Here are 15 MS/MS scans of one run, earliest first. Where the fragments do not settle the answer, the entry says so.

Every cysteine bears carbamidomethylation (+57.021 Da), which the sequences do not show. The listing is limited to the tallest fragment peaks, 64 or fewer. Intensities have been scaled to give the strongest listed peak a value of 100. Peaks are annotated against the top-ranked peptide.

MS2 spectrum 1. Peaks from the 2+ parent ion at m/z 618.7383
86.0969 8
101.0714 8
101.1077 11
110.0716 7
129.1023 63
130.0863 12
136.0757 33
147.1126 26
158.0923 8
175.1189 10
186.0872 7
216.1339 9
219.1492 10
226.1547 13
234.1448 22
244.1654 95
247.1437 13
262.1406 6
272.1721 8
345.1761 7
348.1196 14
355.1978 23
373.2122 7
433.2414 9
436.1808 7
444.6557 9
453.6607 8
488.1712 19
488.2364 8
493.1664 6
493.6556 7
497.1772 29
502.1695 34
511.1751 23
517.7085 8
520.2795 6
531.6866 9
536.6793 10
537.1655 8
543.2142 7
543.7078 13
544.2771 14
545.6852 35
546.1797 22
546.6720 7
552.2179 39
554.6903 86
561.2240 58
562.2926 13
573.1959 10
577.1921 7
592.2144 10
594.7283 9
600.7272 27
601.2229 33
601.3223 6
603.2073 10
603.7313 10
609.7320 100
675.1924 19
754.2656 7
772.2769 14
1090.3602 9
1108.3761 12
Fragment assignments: nothing assigned
Best candidate: none found

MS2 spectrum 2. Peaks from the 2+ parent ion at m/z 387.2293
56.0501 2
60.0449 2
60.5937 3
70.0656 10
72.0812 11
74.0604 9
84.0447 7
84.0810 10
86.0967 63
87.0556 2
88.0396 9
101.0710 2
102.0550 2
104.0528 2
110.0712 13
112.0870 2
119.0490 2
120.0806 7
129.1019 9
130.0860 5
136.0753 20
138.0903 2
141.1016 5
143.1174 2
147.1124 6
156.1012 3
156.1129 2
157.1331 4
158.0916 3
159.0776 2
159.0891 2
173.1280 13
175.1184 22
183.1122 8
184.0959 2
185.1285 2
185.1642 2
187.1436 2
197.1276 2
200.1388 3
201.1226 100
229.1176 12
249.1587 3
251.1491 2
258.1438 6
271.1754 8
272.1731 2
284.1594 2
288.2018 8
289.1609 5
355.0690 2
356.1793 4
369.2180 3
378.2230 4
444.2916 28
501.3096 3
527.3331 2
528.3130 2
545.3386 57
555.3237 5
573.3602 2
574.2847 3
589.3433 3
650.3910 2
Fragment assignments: a2 at 201.1226; imm(L/I) at 86.0967; y5 at 545.3386; y4 at 444.2916; y1 at 175.1184; b2 at 229.1176; imm(V) at 72.0812; imm(T) at 74.0604; a1 at 88.0396; y2 at 288.2018; y2-NH3 at 271.1754; int TGV at 258.1438; prec-H2O++ at 378.2230; y1-NH3 at 158.0916; imm(R-NH3) at 112.0870; y5-H2O at 527.3331; int TG at 159.0776; y5-NH3 at 528.3130
Best candidate: DLTGVLR - weak

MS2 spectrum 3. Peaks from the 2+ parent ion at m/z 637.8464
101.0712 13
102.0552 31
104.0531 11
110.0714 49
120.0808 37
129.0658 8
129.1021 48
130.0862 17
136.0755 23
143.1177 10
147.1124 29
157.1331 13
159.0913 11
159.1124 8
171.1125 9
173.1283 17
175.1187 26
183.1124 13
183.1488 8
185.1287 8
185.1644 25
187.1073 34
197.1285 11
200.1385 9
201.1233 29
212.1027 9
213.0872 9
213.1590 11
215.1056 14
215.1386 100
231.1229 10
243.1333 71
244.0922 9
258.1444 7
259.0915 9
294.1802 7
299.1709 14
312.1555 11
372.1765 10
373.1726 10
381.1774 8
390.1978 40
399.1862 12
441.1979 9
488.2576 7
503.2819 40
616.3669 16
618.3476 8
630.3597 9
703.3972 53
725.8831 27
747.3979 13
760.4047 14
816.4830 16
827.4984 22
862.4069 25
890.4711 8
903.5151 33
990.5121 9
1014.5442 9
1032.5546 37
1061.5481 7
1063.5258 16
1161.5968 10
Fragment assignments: a2 at 215.1386; b2 at 243.1333; y6 at 703.3972; y1-H2O at 129.1021; y3 at 390.1978; y4 at 503.2819; y9 at 1032.5546; y8 at 903.5151; imm(E) at 102.0552; int SL at 201.1233; y1 at 147.1124; int SL-CO at 173.1283; y1-NH3 at 130.0862; y7 at 816.4830; y5 at 616.3669; int SL-H2O at 183.1124; y3-NH3 at 373.1726; y10 at 1161.5968; b3 at 372.1765; int EE at 259.0915; b4-H2O at 441.1979; y9-H2O at 1014.5442; int NE at 244.0922; y2-H2O at 258.1444
Best candidate: LEESLSIINEK - very strong

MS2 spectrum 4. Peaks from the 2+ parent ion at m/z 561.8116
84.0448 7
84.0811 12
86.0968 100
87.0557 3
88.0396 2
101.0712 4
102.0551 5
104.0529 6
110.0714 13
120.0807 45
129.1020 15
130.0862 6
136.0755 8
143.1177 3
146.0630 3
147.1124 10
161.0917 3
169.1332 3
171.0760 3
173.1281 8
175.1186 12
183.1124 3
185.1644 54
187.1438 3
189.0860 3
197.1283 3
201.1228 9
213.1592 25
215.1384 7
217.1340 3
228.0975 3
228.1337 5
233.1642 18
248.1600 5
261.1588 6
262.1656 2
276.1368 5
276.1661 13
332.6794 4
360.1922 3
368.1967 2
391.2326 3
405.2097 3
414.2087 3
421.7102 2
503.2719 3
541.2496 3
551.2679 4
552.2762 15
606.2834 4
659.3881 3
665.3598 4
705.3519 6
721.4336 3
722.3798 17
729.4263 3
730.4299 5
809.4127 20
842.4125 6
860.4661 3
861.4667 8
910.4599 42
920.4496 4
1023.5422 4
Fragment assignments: imm(L/I) at 86.0968; a2 at 185.1644; imm(F) at 120.0807; y8 at 910.4599; b2 at 213.1592; y7 at 809.4127; int IF-CO at 233.1642; y6 at 722.3798; y4 at 552.2762; y2 at 276.1661; y1 at 175.1186; imm(E-H2O) at 84.0448; int LT at 215.1384; int IF at 261.1588; y6-NH3 at 705.3519; imm(E) at 102.0551; y5 at 665.3598; y9 at 1023.5422; int LT-CO at 187.1438; int TS-CO at 161.0917; int LT-H2O at 197.1283; y9-H2O++ at 503.2719; y3 at 405.2097; int TS at 189.0860; int TS-H2O at 171.0760
Best candidate: VLTSGIFETR - very strong

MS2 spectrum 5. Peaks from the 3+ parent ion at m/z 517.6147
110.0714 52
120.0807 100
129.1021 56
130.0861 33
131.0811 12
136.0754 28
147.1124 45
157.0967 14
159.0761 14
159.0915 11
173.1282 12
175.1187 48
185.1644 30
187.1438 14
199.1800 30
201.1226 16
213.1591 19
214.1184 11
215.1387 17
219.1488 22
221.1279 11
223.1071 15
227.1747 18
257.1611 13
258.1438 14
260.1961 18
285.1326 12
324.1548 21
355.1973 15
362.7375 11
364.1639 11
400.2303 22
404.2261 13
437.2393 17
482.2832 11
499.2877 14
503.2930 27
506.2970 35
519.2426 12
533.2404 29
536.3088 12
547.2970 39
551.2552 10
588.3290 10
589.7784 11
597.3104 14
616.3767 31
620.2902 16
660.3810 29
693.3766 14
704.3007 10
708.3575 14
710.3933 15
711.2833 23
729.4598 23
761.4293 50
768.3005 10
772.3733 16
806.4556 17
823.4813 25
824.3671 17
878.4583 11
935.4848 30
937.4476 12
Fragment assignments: imm(F) at 120.0807; y1-H2O at 129.1021; imm(H) at 110.0714; y1 at 147.1124; y1-NH3 at 130.0861; b9++ at 533.2404; y2 at 260.1961; a2 at 201.1226; y3++ at 187.1438; b10++ at 589.7784; y6++ at 362.7375; y10++ at 588.3290
Best candidate: LDFHAQDTHLILK - very strong

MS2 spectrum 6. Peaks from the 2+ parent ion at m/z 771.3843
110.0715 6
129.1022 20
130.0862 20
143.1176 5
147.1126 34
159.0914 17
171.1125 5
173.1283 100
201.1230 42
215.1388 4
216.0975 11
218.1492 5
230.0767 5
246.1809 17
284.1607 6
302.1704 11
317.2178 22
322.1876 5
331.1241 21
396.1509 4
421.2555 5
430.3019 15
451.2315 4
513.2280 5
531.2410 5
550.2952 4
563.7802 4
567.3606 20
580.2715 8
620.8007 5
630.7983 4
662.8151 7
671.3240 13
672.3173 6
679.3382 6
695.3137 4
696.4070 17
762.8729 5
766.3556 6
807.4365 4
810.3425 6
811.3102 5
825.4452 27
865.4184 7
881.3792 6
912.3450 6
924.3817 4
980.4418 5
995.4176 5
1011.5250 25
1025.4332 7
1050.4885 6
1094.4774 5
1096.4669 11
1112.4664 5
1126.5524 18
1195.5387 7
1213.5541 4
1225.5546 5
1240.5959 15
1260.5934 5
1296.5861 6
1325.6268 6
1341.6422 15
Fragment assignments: a2 at 173.1283; b2 at 201.1230; y1 at 147.1126; y7 at 825.4452; y8 at 1011.5250; y3 at 317.2178; int TND at 331.1241; y1-NH3 at 130.0862; y5 at 567.3606; y1-H2O at 129.1022; y9 at 1126.5524; y6 at 696.4070; imm(W) at 159.0914; y2 at 246.1809; y11 at 1341.6422; y4 at 430.3019; y10 at 1240.5959; y11++ at 671.3240; int TN at 216.0975; b3 at 302.1704; y11-NH3++ at 662.8151; imm(H) at 110.0715; b3-H2O at 284.1607; b11 at 1296.5861; prec-NH3++ at 762.8729; b5 at 531.2410; b9 at 1112.4664; b10 at 1225.5546; int AV-CO at 143.1176; int ND at 230.0767; int AV at 171.1125; y10++ at 620.8007; b5-H2O at 513.2280; int HLAV at 421.2555; int HLA at 322.1876; int EHLA at 451.2315; y7-H2O at 807.4365; y9++ at 563.7802; int EEH at 396.1509; int LT at 215.1388
Best candidate: SLTNDWEEHLAVK - very strong

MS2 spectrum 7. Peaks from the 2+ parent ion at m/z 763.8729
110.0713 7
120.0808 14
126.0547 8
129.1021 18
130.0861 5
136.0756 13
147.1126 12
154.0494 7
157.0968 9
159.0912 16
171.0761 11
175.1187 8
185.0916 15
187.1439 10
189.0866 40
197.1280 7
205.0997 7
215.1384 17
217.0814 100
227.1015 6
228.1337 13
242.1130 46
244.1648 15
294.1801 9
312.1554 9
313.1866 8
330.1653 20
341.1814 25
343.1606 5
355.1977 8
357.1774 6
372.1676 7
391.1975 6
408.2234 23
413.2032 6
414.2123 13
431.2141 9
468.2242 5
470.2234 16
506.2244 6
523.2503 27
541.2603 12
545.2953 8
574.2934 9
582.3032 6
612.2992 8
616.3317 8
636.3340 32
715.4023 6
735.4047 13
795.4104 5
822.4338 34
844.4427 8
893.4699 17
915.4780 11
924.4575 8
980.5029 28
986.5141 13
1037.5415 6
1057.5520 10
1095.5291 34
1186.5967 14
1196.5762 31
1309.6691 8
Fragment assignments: b2 at 217.0814; a2 at 189.0866; y7 at 822.4338; y10 at 1095.5291; y5 at 636.3340; y11 at 1196.5762; y9 at 980.5029; y4 at 523.2503; y3 at 408.2234; b3 at 330.1653; y1-H2O at 129.1021; y8 at 893.4699; int LT at 215.1384; imm(F) at 120.0808; y6 at 735.4047; y1 at 147.1126; int LT-CO at 187.1439; b3-H2O at 312.1554; y2 at 294.1801; b4 at 431.2141; y12 at 1309.6691; int LT-H2O at 197.1280; b4-H2O at 413.2032; y3-NH3 at 391.1975; y4-NH3 at 506.2244; int LDN at 343.1606; y1-NH3 at 130.0861
Best candidate: SELTDSASVLDNFK as its M+1 isotope - strong

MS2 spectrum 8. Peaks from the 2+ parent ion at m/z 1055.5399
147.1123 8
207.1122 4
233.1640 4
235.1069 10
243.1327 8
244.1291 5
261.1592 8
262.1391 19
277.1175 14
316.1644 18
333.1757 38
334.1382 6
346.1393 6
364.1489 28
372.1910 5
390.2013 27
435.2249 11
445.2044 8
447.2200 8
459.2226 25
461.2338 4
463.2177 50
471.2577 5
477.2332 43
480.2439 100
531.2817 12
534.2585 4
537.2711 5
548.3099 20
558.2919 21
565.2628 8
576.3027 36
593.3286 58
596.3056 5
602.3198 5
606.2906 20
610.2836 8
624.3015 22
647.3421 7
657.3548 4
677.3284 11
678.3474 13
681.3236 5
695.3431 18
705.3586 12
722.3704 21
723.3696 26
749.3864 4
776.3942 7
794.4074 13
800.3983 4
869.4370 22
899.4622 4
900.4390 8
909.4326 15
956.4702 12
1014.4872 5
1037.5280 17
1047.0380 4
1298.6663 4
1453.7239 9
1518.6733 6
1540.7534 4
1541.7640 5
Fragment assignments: y6-H2O at 695.3431; y13 at 1453.7239; b18-NH3++ at 900.4390; y1 at 147.1123; b13-NH3++ at 647.3421; y14 iso1 at 1541.7640; b5 at 471.2577; y9 at 1014.4872; y14 at 1540.7534; b7 at 657.3548; y7 at 800.3983; prec-NH3++ at 1047.0380; y8 at 899.4622
Best candidate: KLGGDVSPTQIDVSQFGSFK - strong

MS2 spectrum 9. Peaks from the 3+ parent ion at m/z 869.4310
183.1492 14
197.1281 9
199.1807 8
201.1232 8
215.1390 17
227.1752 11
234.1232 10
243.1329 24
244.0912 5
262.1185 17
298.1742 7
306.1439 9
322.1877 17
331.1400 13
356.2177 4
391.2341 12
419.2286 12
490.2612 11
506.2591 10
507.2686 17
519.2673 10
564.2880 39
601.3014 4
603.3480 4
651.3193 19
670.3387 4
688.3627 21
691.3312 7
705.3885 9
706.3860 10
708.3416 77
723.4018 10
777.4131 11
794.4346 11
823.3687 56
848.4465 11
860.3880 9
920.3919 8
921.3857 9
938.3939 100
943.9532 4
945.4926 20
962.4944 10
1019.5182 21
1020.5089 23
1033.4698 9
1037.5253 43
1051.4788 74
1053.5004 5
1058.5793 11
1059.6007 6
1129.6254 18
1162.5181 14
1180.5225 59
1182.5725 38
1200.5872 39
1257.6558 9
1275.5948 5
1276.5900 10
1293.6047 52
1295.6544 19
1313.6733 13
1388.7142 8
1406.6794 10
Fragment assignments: y9 at 938.3939; y7 at 708.3416; y10 at 1051.4788; y11 at 1180.5225; y8 at 823.3687; y12 at 1293.6047; b11 at 1037.5253; b12 at 1200.5872; y5 at 564.2880; b12-H2O at 1182.5725; int LE at 243.1329; b11-H2O at 1019.5182; b13-H2O at 1295.6544; y6 at 651.3193; y2 at 322.1877; y4 at 507.2686; int LE-CO at 215.1390; y11-H2O at 1162.5181; b13 at 1313.6733; b4-NH3 at 419.2286; int IL at 227.1752; b9-NH3 at 848.4465; b8-NH3 at 777.4131; b8 at 794.4346; y12-NH3 at 1276.5900; b7 at 723.4018; b10-H2O at 962.4944; b5-NH3 at 506.2591; y13 at 1406.6794; b3-NH3 at 306.1439; b7-H2O at 705.3885; y10-H2O at 1033.4698; int IL-CO at 199.1807; int LS at 201.1232; y9-H2O at 920.3919; int PLS at 298.1742; int ADG at 244.0912; y12-H2O at 1275.5948; int ILE at 356.2177
Best candidate: QPPLSTVAADGYILELDDGSGGQFR - very strong

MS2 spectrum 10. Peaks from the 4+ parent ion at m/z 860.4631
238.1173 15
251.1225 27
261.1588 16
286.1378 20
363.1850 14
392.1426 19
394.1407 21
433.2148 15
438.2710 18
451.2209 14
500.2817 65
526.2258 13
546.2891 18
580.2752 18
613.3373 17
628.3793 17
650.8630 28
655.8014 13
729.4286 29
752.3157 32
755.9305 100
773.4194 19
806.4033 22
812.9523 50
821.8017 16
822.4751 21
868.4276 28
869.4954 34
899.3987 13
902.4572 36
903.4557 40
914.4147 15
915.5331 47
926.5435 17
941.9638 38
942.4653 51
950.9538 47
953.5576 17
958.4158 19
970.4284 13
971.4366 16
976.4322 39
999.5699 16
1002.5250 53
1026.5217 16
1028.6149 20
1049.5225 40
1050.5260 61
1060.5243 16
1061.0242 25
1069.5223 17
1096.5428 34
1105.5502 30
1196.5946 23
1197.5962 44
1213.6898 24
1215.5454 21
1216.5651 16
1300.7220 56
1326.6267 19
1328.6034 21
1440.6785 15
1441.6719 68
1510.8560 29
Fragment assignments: y14++ at 755.9305; y4 at 500.2817; y12 at 1300.7220; y15++ at 812.9523; y8 at 915.5331; b10 at 976.4322; y16++ at 869.4954; y14 at 1510.8560; y6 at 729.4286; y12++ at 650.8630; y11 at 1213.6898; b14 at 1328.6034; y9 at 1028.6149; b10-H2O at 958.4158; int IINP at 438.2710; y5 at 628.3793; int PPTGIF at 613.3373; y18++ at 999.5699; y23+++ at 821.8017; b4 at 451.2209
Best candidate: YSVTGPGADQPPTGIFIINPISGQLSVTKPLDR - strong

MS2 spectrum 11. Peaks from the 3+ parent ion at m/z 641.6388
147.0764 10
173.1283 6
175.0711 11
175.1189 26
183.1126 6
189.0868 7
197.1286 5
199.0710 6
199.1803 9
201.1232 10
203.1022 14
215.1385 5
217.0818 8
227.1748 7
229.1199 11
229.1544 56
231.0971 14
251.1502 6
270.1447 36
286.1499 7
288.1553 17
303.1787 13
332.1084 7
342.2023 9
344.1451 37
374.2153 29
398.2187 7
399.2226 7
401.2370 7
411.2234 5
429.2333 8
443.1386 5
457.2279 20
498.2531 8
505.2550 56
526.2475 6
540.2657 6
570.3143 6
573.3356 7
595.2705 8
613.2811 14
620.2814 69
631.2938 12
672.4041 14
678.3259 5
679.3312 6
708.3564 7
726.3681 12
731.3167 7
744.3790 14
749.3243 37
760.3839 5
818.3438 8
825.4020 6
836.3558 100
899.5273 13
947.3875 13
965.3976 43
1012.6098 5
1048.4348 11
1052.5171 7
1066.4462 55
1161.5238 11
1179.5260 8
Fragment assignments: y7 at 836.3558; y5 at 620.2814; y4 at 505.2550; y9 at 1066.4462; y8 at 965.3976; int LDD at 344.1451; y6 at 749.3243; b3-H2O at 270.1447; y3 at 374.2153; y1 at 175.1189; int LLDD at 457.2279; b3 at 288.1553; int TE-CO at 203.1022; int TE at 231.0971; b7 at 744.3790; b6-H2O at 613.2811; y8-H2O at 947.3875; y2 at 303.1787; b7-H2O at 726.3681; b6 at 631.2938; b2 at 175.0711; y9-H2O at 1048.4348; int LD at 229.1199; y10-H2O at 1161.5238; a2 at 147.0764; int LL-CO at 199.1803; int LLD at 342.2023; y10 at 1179.5260; int SLLD at 429.2333; int ES at 217.0818; y7-H2O at 818.3438; b5-H2O at 498.2531; int ES-CO at 189.0868; y2-NH3 at 286.1499; int SED at 332.1084; b4 at 401.2370; int LL at 227.1748; y6-H2O at 731.3167; int ES-H2O at 199.0710; int LT-H2O at 197.1286; int LT at 215.1385
Best candidate: SSLLDDLLTESEDMAQR - very strong
Further peaks fit a co-eluting peptide: ISALNIVGDLLR, 2+, precursor 642.39. Ions: b2 at 201.1232; y5 at 573.3356; y6 at 672.4041; y8 at 899.5273; y9 at 1012.6098

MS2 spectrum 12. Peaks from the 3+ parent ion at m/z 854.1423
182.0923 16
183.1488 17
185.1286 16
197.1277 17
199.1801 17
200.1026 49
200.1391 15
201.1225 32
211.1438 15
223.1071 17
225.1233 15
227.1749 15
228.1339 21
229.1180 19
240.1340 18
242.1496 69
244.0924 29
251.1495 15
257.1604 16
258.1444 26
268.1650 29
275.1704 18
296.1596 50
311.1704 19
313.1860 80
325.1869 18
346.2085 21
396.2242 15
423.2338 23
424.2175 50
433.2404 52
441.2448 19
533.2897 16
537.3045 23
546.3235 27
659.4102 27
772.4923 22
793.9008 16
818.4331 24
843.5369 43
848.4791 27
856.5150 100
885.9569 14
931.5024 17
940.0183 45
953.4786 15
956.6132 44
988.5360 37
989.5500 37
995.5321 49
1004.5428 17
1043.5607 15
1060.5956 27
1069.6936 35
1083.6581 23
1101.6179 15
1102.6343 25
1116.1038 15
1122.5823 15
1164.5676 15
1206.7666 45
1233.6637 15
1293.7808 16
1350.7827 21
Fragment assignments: b3 at 313.1860; int LQ at 242.1496; y4 at 433.2404; b3-NH3 at 296.1596; b4-NH3 at 424.2175; y19-NH3++ at 995.5321; b2 at 200.1026; y18++ at 940.0183; y11 at 1206.7666; y9 at 956.6132; y8 at 843.5369; y10 at 1069.6936; int SL at 201.1225; y6 at 659.4102; y5 at 546.3235; y20++ at 1060.5956; y2-NH3 at 258.1444; b5-NH3 at 537.3045; b4-H2O at 423.2338; y7 at 772.4923; y3 at 346.2085; b4 at 441.2448; y2 at 275.1704; int LL-CO at 199.1801; y18-NH3++ at 931.5024; b2-H2O at 182.0923; b15-H2O++ at 793.9008; y2-H2O at 257.1604; int AL at 185.1286; y21-NH3++ at 1116.1038; int LH at 251.1495; int LL at 227.1749; b17-H2O++ at 885.9569
Best candidate: QALQLQGDDANSLHLLALLLSAQK - very strong

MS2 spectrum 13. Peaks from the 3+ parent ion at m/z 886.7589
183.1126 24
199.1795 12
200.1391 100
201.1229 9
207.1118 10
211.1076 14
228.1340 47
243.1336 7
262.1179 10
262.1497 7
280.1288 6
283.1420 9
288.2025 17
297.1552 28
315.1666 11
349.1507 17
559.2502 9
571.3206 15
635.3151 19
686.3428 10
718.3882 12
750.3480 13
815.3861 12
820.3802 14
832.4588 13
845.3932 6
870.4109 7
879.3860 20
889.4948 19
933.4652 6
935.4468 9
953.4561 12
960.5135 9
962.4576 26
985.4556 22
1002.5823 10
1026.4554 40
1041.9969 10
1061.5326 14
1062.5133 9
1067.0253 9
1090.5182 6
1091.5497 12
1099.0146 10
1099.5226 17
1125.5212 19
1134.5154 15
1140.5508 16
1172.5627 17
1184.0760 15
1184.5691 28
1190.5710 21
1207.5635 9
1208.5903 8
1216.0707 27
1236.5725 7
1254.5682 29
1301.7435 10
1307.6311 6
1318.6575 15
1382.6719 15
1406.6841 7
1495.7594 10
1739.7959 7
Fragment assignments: a2 at 200.1391; b2 at 228.1340; y8 at 1026.4554; y10 at 1254.5682; b3-H2O at 297.1552; y20-CH4SO++ iso1 at 1184.5691; y20++ at 1216.0707; y8-CH4SO at 962.4576; int LS-H2O at 183.1126; y16++ at 985.4556; y10-CH4SO at 1190.5710; y7 at 879.3860; y9 at 1125.5212; y5 at 635.3151; y19++ at 1172.5627; int SFN at 349.1507; y18++ iso1 at 1099.5226; y2 at 288.2025; y19-CH4SO++ at 1140.5508; y20-CH4SO++ at 1184.0760; y5-CH4SO at 571.3206; y11 at 1382.6719; y11-CH4SO at 1318.6575; y9-CH4SO at 1061.5326; b2-NH3 at 211.1076; y6 at 750.3480; y16-CH4SO++ at 953.4561; y7-CH4SO at 815.3861; b3 at 315.1666; int FN at 262.1179; y17++ at 1041.9969; y12 at 1495.7594; y6-CH4SO at 686.3428; y18++ at 1099.0146; y20-NH3++ at 1207.5635; y18-CH4SO++ at 1067.0253; int LS at 201.1229; b5-NH3 at 559.2502; int EL at 243.1336; y14++ at 870.4109; y14 at 1739.7959; y18-NH3++ at 1090.5182
Best candidate: NLSFNITEDELKEVFEDAM(ox)EIR - very strong

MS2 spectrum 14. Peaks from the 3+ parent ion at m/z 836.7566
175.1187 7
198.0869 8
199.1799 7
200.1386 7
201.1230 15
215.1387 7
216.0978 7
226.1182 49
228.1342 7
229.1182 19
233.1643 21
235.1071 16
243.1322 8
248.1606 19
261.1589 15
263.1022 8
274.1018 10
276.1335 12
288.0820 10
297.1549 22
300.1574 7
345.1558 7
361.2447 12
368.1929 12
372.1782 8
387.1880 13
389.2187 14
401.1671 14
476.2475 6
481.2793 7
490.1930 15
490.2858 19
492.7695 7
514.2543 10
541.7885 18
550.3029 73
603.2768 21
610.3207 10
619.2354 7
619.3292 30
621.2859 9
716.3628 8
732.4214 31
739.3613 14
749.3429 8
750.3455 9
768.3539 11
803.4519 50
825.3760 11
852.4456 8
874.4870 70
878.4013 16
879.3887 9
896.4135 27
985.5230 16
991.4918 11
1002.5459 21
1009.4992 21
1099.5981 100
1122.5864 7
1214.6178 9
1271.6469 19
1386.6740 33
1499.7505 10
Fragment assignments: y10 at 1099.5981; y10++ at 550.3029; y8 at 874.4870; y7 at 803.4519; int PQ at 226.1182; y13 at 1386.6740; y5 at 619.3292; b8 at 896.4135; int PQA at 297.1549; b9 at 1009.4992; a2 at 233.1643; y9 at 1002.5459; y12 at 1271.6469; y2 at 248.1606; y4 at 490.2858; int ID at 229.1182; y10-NH3++ at 541.7885; int SF at 235.1071; b8-H2O at 878.4013; y9-NH3 at 985.5230; b2 at 261.1589; int ID-CO at 201.1230; int IDGD at 401.1671; b3 at 389.2187; int SDAL at 387.1880; int PQAA at 368.1929; y3 at 361.2447; int FQ at 276.1335; b7 at 825.3760; b9-H2O at 991.4918; int SDA at 274.1018; int DGD at 288.0820; int PQAALE at 610.3207; y14 at 1499.7505; b8-NH3 at 879.3887; y11 at 1214.6178; int LE at 243.1322; int LEE at 372.1782; int QS-H2O at 198.0869; int QS at 216.0978; int LT at 215.1387; int PQAAL at 481.2793; y9-H2O++ at 492.7695; int DAL at 300.1574; b10 at 1122.5864; b4 at 476.2475
Best candidate: LFQSFSDALIDGDPQAALEELTK - very strong

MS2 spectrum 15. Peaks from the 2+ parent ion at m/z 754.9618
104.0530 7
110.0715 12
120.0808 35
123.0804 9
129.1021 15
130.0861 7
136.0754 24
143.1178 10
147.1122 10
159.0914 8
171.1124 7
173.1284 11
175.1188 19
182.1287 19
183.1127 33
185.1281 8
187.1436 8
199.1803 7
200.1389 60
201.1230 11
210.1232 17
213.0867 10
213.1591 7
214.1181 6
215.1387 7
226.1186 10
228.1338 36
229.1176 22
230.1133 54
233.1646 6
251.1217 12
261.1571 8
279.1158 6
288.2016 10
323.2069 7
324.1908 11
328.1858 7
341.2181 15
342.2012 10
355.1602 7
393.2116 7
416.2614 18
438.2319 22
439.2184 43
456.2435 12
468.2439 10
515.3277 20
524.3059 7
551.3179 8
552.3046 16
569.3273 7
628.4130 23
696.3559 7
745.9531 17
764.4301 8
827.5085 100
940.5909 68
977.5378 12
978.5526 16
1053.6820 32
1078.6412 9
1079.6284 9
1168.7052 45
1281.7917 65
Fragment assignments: y7 at 827.5085; y8 at 940.5909; y11 at 1281.7917; a2 at 200.1389; y10 at 1168.7052; b4-NH3 at 439.2184; b2 at 228.1338; y9 at 1053.6820; y5 at 628.4130; b4-H2O at 438.2319; int LD at 229.1176; y4 at 515.3277; y1 at 175.1188; y3 at 416.2614; prec-H2O++ at 745.9531; b2-H2O at 210.1232; b5-NH3 at 552.3046; b3 at 341.2181; b4 at 456.2435; int LD-CO at 201.1230; b3-NH3 at 324.1908; y2 at 288.2016; int LDL at 342.2012; b5-H2O at 551.3179; int LA at 185.1281; b3-H2O at 323.2069; b5 at 569.3273; int VL at 213.1591; int VLD at 328.1858
Best candidate: QVLDLLAQLVQLR - very strong

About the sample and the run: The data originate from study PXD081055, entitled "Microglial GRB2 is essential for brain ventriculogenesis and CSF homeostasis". Sample source (organism): Mus musculus. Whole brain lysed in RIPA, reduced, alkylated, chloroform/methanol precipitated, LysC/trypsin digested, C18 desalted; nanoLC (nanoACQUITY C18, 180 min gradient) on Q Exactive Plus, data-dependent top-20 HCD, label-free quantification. Conditions of this sample: material: whole brain; genotype: microglia-specific Grb2 knockout (Cx3cr1-Cre Grb2 fl/fl); health: hydrocephalus. Digestion: trypsin. Data were collected with HCD fragmentation on Q Exactive Plus.